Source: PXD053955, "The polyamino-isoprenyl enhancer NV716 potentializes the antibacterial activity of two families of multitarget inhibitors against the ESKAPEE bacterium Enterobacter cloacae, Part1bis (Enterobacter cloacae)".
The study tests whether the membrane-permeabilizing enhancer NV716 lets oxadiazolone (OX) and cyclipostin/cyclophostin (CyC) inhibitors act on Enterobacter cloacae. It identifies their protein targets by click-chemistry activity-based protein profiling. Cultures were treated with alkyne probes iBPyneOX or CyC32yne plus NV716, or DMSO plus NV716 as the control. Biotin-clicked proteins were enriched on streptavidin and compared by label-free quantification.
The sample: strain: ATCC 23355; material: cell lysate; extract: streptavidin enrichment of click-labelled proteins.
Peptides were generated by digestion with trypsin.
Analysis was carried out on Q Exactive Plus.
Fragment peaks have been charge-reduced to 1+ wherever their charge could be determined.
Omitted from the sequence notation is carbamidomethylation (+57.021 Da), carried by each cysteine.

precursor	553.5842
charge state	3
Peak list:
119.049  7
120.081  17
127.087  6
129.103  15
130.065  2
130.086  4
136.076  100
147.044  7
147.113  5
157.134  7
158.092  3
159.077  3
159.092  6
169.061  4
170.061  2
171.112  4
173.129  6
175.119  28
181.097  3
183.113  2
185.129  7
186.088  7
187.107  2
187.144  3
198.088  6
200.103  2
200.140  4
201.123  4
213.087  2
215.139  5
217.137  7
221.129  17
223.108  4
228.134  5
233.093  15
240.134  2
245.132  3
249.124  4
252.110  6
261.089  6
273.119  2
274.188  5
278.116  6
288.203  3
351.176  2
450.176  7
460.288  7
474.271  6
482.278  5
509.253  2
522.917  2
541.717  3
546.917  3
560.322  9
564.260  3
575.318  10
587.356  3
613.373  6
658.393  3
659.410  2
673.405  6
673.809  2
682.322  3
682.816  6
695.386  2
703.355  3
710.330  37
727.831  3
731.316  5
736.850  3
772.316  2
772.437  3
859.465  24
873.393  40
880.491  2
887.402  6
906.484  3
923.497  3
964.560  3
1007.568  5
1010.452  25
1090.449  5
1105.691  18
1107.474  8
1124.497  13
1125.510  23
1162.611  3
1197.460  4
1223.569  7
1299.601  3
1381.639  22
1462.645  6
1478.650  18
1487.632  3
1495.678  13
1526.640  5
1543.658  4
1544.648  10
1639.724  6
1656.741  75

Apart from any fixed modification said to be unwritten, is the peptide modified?
No modification to report.

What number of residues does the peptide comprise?
It contains 13 residues.

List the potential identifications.
YNGTVNHYFLCDR
Assignment confidence: 99%

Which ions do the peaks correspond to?
120.08 (imm. F), 136.08 (imm. Y), 158.09 (y1-NH3), 159.08 (internal GT), 173.13 (internal TV-CO), 175.12 (y1), 183.11 (internal TV-H2O), 201.12 (internal TV), 252.11 (internal NH), 261.09 (b2-NH3), 273.12 (y2-NH3), 278.12 (b2), 351.18 (internal VNH), 450.18 (y3), 682.32 (y11-H2O 2+), 710.33 (y5), 873.39 (y6), 1010.45 (y7), 1107.47 (y8-NH3), 1124.50 (y8), 1223.57 (y9), 1381.64 (y11), 1478.65 (y12-NH3), 1495.68 (y12)

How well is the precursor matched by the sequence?
From the calculated m/z, 553.5842, an error of 0.0 ppm follows.